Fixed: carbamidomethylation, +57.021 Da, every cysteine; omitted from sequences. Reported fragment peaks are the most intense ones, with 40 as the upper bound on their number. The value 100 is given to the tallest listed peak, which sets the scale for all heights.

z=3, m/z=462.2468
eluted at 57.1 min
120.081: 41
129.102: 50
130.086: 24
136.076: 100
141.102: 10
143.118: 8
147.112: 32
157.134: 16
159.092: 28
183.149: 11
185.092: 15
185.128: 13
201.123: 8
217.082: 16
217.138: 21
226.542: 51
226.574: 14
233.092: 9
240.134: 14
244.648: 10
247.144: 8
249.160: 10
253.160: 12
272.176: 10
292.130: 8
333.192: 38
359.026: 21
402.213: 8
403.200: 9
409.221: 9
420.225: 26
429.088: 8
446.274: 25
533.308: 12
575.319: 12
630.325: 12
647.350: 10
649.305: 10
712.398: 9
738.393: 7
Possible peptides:
#1 KQYINYELWK (prob. 99%)
Elemental formula: C67H97N15O17
Intensity explained: 59%
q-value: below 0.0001
Protein match: ABC-type dipeptide transport system, periplasmic component (Ferpe_0409, H9UAK6)
Neutral mass: 1383.719 Da
Fragment annotation:
120.081: b2-H2O++
129.102: y1-H2O
130.086: y1-NH3
136.076: imm Y
147.112: y1
159.092: imm W
240.134: b2-NH3
292.130: int(QY)
333.192: y2
402.213: b3-H2O
403.200: b3-NH3
420.225: b3
446.274: y3
533.308: b4
575.319: y4
630.325: b5-NH3
647.350: b5

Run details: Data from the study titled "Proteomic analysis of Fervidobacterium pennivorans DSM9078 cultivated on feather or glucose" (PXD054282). Sample: Fervidobacterium pennivorans DSM 9078. Conditions of this sample: strain: DSM 9078; genome: CP003260. The sample was digested using trypsin. The mass spectrometer was Orbitrap Exploris 480.